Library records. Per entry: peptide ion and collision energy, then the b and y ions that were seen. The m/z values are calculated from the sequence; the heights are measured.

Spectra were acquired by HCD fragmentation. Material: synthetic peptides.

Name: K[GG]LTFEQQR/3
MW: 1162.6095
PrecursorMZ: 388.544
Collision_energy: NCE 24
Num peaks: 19
175.1190 15 y1
216.1217 5 y3 2+
229.1421 4 b3 2+
280.6430 3 y4 2+
302.6763 1 b4 2+
303.1775 39 y2
354.1772 20 y5 2+
356.2292 43 b2
367.1976 3 b5 2+
404.7010 7 y6 2+
431.2361 100 y3
457.2769 61 b3
560.2787 92 y4
604.3453 33 b4
707.3471 65 y5
733.3879 10 b5
808.3948 13 y6
861.4465 1 b6
921.4789 1 y7

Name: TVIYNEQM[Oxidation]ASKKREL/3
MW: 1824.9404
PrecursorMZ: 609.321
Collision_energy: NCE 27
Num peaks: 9
201.1234 40 b2
314.2074 8 b3
417.2456 1 y3
553.8030 2 y9 2+
618.3243 4 y10 2+
675.3457 25 y11 2+
756.8774 60 y12 2+
813.4194 100 y13 2+
862.9536 1 y14 2+

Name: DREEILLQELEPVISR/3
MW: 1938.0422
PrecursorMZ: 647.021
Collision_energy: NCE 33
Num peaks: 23
175.1190 7 y1
262.1510 9 y2
286.1818 19 y5 2+
375.2350 10 y3
378.6980 5 b6 2+
435.2400 8 b7 2+
474.3035 6 y4
499.2693 3 b8 2+
530.2205 9 b4
563.7906 8 b9 2+
571.3562 100 y5
643.3046 29 b5
700.3988 36 y6
756.3887 61 b6
813.4828 25 y7
869.4727 32 b7
942.5255 21 y8
997.5313 12 b8
1070.5841 8 y9
1126.5739 21 b9
1183.6681 1 y10
1239.6580 2 b10
1368.7006 4 b11

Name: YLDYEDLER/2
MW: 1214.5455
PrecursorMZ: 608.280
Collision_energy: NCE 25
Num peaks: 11
175.1190 3 y1
277.1547 24 b2
304.1616 1 y2
392.1816 14 b3
417.2456 4 y3
526.7484 2 y8 2+
532.2725 7 y4
661.3151 13 y5
824.3785 21 y6
939.4054 100 y7
1052.4895 12 y8

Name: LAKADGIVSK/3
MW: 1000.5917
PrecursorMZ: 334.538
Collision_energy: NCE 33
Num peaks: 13
147.1128 59 y1
185.1284 4 b2
234.1448 100 y2
333.2133 48 y3
384.2605 4 b4
409.2425 9 y8 2+
428.2504 4 b9 2+
444.7611 2 y9 2+
503.3188 15 y5
556.3090 15 b6
618.3457 13 y6
669.3930 4 b7
689.3828 39 y7

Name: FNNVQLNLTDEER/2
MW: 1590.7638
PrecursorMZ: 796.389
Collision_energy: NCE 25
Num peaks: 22
175.1190 6 y1
262.1186 35 b2
304.1616 8 y2
376.1616 38 b3
433.2041 8 y3
475.2299 39 b4
548.2311 15 y4
559.2778 4 y9 2+
603.2885 14 b5
649.2787 36 y5
665.8335 10 y11 2+
716.3726 15 b6
722.8550 5 y12 2+
762.3629 22 y6
830.4155 4 b7
876.4058 71 y7
943.4996 7 b8
989.4898 68 y8
1044.5472 2 b9
1117.5483 100 y9
1216.6168 19 y10
1330.6598 13 y11

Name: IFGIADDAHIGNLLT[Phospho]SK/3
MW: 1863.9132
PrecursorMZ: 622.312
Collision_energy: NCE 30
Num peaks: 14
147.1128 15 y1
234.1448 19 y2
261.1598 48 b2
318.1812 44 b3
669.3461 41 b13 2+
682.3163 17 y12 2+
717.8348 29 y13 2+
774.3769 11 y14 2+
802.8876 100 y15 2+
803.3934 82 b8
812.3914 16 y7
876.4218 47 y16 2+
925.4754 10 y8
1062.5343 13 y9

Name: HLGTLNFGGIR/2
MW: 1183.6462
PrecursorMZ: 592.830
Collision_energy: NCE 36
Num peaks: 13
175.1190 10 y1
251.1503 50 b2
308.1717 2 b3
402.2459 3 y4
409.2194 1 b4
549.3143 4 y5
636.3464 1 b6
663.3573 7 y6
776.4413 8 y7
877.4890 8 y8
897.4577 1 b9
934.5105 100 y9
1047.5946 40 y10

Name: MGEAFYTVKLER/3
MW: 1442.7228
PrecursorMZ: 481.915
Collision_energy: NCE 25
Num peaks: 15
175.1190 2 y1
189.0692 7 b2
318.1118 3 b3
373.2320 2 y6 2+
417.2456 3 y3
454.7636 5 y7 2+
528.2979 10 y8 2+
545.3406 4 y4
563.8164 19 y9 2+
628.3377 17 y10 2+
644.4090 3 y5
656.8484 100 y11 2+
745.4567 6 y6
908.5200 5 y7
1055.5884 1 y8

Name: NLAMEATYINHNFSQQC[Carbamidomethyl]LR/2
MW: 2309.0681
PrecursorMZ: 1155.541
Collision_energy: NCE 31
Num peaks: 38
175.1190 21 y1
228.1343 81 b2
288.2030 6 y2
299.1714 91 b3
430.2119 16 b4
448.2337 16 y3
559.2545 18 b5
576.2922 15 y4
595.2802 4 y9 2+
630.2916 10 b6
652.3016 6 y10 2+
704.3508 15 y5
708.8437 4 y11 2+
731.3392 10 b7
790.3754 12 y12 2+
791.3829 39 y6
840.8992 16 y13 2+
867.8989 7 b15 2+
876.4177 33 y14 2+
894.4026 6 b8
938.4512 31 y7
940.9390 7 y15 2+
1006.4593 18 y16 2+
1007.4866 12 b9
1041.9778 24 y17 2+
1052.4941 61 y8
1098.5199 6 y18 2+
1189.5531 58 y9
1258.5885 10 b11
1303.5961 100 y10
1372.6315 9 b12
1416.6801 55 y11
1519.6998 3 b13
1579.7434 31 y12
1680.7911 34 y13
1734.7904 7 b15
1751.8282 24 y14
1880.8708 12 y15

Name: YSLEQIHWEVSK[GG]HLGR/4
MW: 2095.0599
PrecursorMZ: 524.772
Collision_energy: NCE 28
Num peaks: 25
175.1190 1 y1
232.1404 5 y2
241.6453 3 y4 2+
251.1026 18 b2
345.2245 5 y3
362.7143 2 y5 2+
406.2303 4 y6 2+
454.9057 4 y10 3+
455.7645 6 y7 2+
482.2834 7 y4
492.6004 3 y11 3+
535.2866 8 y12 3+
578.3008 35 y13 3+
613.3254 12 y9 2+
615.9955 95 y14 3+
645.0062 100 y15 3+
681.8549 22 y10 2+
724.4213 1 y5
738.3969 11 y11 2+
802.4262 12 y12 2+
811.4533 4 y6
866.9475 23 y13 2+
910.5217 1 y7
1039.5643 1 y8
1225.6437 1 y9

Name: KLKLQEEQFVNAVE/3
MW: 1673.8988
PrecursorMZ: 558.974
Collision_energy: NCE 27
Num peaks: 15
148.0604 76 y1
242.1863 2 b2
247.1288 17 y2
318.1660 2 y3
370.2813 3 b3
499.2875 9 b8 2+
572.8217 30 b9 2+
611.4239 3 b5
622.3559 24 b10 2+
679.3774 61 b11 2+
714.8959 100 b12 2+
764.4301 20 b13 2+
869.5091 2 b7
997.5677 3 b8
1243.7045 2 b10

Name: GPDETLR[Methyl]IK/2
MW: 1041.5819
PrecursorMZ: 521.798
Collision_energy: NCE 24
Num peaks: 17
147.1128 21 y1
155.0815 39 b2
260.1969 14 y2
270.1085 85 b3
387.2476 38 y6 2+
392.2034 19 b7 2+
399.1510 46 b4
430.3136 21 y3
444.7611 43 y7 2+
448.7455 16 b8 2+
493.2875 69 y8 2+
543.3977 38 y4
644.4454 100 y5
773.4880 79 y6
783.3995 41 b7
888.5149 82 y7
896.4836 61 b8